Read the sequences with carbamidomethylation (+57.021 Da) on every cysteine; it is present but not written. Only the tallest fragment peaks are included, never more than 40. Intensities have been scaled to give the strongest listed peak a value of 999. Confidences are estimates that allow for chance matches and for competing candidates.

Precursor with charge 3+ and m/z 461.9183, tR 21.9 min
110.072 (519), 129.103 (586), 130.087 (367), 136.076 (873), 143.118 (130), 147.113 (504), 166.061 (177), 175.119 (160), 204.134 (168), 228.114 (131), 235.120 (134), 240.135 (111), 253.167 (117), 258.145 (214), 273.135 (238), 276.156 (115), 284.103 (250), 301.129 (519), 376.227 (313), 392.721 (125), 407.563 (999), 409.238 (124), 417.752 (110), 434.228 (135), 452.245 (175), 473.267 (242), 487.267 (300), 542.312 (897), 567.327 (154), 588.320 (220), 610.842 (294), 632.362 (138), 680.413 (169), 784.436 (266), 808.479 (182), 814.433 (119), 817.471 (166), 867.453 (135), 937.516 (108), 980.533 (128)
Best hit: YHLRPEALQEK
Assignment confidence: high
Modified residues: none; Chemical formula: C62H98N18O18; Precursor mass error: +1.7 ppm; Share of listed intensity explained: 61%; Neutral mass: 1382.733 Da; Order not shown by the fragments: L3-R4, P5-A7
Matched peaks:
imm H	110.07
y1-H2O	129.10
y1-NH3	130.09
imm Y	136.08
y1	147.11
y2-H2O	258.15
a2	273.14
y2	276.16
b2	301.13
y10+++	407.56
b7++	434.23
y9++	542.31
y10++	610.84
y7	814.43
b7	867.45
b8	980.53

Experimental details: This one is from Moorella thermoacetica ATCC 39073. Proteolysis was carried out with trypsin. For these measurements the instrument was Orbitrap Fusion Lumos and fragmentation was done by HCD.